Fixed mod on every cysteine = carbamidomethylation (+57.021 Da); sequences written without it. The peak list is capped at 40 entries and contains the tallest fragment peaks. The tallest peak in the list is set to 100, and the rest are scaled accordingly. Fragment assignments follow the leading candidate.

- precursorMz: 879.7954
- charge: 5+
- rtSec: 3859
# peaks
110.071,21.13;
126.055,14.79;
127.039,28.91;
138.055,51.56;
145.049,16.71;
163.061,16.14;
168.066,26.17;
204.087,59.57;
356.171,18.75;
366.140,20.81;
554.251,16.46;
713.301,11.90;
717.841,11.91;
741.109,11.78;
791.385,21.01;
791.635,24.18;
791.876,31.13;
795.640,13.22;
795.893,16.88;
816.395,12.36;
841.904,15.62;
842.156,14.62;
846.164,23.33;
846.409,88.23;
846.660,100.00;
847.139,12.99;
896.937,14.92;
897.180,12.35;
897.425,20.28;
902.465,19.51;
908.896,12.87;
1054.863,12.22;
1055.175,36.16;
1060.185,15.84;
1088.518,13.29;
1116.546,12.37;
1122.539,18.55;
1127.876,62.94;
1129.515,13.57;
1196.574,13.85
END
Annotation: 110.071 [imm(H)], 138.055 [HexNAc fragment], 168.066 [HexNAc-2H2O], 204.087 [HexNAc], 356.171 [b3], 366.140 [HexHexNAc], 554.251 [b10^2], 713.301 [b6], 717.841 [b13^2], 816.395 [y14^2], 846.164 [Y1^4], 846.409 [Y1^4 13C], 846.660 [Y1^4 13C2], 896.937 [Y2^4], 897.180 [Y2^4 13C], 897.425 [Y2^4 13C2], 902.465 [y8], 1060.185 [Y0^3], 1127.876 [Y1^3]
Candidate: AFHQNDVSAHVDILEYSHN(HexNAc2Hex5)VTVGYYATK (high)
Elemental formula: C189H284N40O80
Calculated monoisotopic mass: 4393.9384 Da
Intensity explained: 62%
Backbone bonds with an ion: 6 of 27
Protein's organism: Rattus norvegicus

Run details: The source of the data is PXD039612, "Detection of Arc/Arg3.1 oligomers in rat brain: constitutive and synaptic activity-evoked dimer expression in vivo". Derived from Rattus norvegicus. Peptides were produced with trypsin as the protease. MS/MS on Orbitrap Exploris 480, fragmentation by HCD.